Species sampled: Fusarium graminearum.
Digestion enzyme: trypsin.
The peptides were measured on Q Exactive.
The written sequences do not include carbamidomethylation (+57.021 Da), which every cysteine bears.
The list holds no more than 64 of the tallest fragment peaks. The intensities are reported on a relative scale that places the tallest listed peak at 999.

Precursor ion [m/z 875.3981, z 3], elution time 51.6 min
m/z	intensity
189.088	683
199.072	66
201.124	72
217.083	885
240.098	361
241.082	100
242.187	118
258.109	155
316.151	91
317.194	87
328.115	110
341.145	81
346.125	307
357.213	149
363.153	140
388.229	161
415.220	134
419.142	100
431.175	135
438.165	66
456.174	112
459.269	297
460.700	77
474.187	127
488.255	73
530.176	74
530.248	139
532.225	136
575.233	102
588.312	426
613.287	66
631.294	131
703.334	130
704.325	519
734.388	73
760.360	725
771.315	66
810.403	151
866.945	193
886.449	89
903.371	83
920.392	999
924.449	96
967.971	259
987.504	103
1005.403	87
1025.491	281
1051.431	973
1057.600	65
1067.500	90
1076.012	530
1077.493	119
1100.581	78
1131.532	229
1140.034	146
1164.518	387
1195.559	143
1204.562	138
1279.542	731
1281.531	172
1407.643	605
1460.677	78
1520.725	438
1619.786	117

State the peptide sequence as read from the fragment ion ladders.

For the precursor at m/z 875.3981 in charge state 3+, the neutral mass is 2623.172 Da.

Reading from the C-terminal end, the y series starts at water plus a proton (19.018):
y(n) 317.194: +298.176 = a gap, not read here
y(n) 388.229: +71.035 = A
y(n) 459.269: +71.040 = A
y(n) 588.312: +129.043 = E
y(n) 703.334: +115.022 = D
y(n) 760.360: +57.026 = G
y(n) 920.392: +160.032 = C(+57.02)
y(n) 1051.431: +131.039 = M
y(n) 1164.518: +113.087 = L/I
y(n) 1279.542: +115.024 = D
y(n) 1407.643: +128.101 = K
y(n) 1520.725: +113.082 = L/I
y(n) 1619.786: +99.061 = V
Last y ion to MH+: 1004.39 = a gap, not read here

b ladder, read from the N-terminal end, beginning with a proton (1.007):
b2 217.083: +216.076 = possibly D + T, or E + S (order not shown)
b3 346.125: +129.042 = E
b4 474.187: +128.062 = Q
b5 575.233: +101.046 = T
b(n) 1005.403: +430.170 = a gap, not read here
b(n) 1460.677: +455.274 = a gap, not read here

That gives (216.076 Da)EQT(430.170 Da)VLKDLMCGDEAA(298.176 Da); these steps do not settle the rest. L stands for leucine or isoleucine, which have the same mass.

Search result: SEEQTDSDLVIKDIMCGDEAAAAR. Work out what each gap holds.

- SE: calculated 216.075, observed 216.076
- DSDL: calculated 430.170, observed 430.170
- AAR: calculated 298.175, observed 298.176
The peptide's calculated mass is 2623.174 Da.

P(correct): 99%
Labelled peaks: 189.088 -> a2, 199.072 -> b2-H2O, 217.083 -> b2, 240.098 -> int EQ-H2O, 242.187 -> int IK, 258.109 -> int EQ, 316.151 -> int SDL, 317.194 -> y3, 328.115 -> b3-H2O, 346.125 -> b3, 357.213 -> int IKD, 388.229 -> y4, 415.220 -> int SDLV, 419.142 -> int TDSD, 456.174 -> b4-H2O, 459.269 -> y5, 460.700 -> y9(2+), 474.187 -> b4, 488.255 -> int KDIM, 575.233 -> b5, 588.312 -> y6, 703.334 -> y7, 704.325 -> y13(2+), 760.360 -> y8, 810.403 -> y15(2+), 866.945 -> y16(2+), 903.371 -> y9-NH3, 920.392 -> y9, 924.449 -> y17(2+), 967.971 -> y18(2+), 1005.403 -> b9, 1025.491 -> y19(2+), 1051.431 -> y10, 1067.500 -> y20-NH3(2+), 1076.012 -> y20(2+), 1131.532 -> y21-NH3(2+), 1140.034 -> y21(2+), 1164.518 -> y11, 1195.559 -> y22-H2O(2+), 1204.562 -> y22(2+), 1279.542 -> y12, 1407.643 -> y13, 1460.677 -> b13, 1520.725 -> y14, 1619.786 -> y15